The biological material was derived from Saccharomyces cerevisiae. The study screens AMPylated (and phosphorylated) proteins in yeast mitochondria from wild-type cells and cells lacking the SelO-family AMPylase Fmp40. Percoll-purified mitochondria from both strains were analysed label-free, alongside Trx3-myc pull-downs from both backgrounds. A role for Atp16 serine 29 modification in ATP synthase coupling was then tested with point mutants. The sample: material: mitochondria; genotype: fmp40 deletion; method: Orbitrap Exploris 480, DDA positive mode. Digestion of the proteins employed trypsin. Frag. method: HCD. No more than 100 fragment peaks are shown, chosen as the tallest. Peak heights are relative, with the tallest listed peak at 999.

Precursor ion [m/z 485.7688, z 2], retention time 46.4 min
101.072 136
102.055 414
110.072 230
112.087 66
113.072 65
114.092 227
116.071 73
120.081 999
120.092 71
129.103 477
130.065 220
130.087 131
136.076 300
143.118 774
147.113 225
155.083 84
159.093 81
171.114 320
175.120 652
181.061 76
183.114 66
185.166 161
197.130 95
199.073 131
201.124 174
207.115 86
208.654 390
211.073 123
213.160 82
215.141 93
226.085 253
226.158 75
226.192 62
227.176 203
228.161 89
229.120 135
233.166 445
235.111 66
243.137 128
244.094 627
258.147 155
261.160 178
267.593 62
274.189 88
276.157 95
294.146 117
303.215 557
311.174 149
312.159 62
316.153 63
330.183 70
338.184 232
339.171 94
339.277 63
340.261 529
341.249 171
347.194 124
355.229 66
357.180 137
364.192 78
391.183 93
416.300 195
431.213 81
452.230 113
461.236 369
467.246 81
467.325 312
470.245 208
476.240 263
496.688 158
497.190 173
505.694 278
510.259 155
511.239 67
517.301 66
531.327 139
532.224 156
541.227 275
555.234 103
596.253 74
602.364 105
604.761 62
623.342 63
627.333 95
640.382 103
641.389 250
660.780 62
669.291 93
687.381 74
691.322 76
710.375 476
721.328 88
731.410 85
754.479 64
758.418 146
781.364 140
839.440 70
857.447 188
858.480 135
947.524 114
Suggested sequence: LFSLYAEK
Reliability: 99%
Calculated mass: 969.5171 Da
Precursor neutral mass: 969.523 Da
Residues whose order the peaks leave open: none
Ion assignments: imm F (120.081), y1-H2O (129.103), y6 (710.375), a2 (233.166), imm E (102.055), imm Y (136.076), y1 (147.113), y7 (857.447), b2 (261.160), y2-H2O (258.147), y4 (510.259), y1-NH3 (130.087), y3 (347.194), y2 (276.157), b3-H2O (330.183), y7-H2O (839.440), y5 (623.342)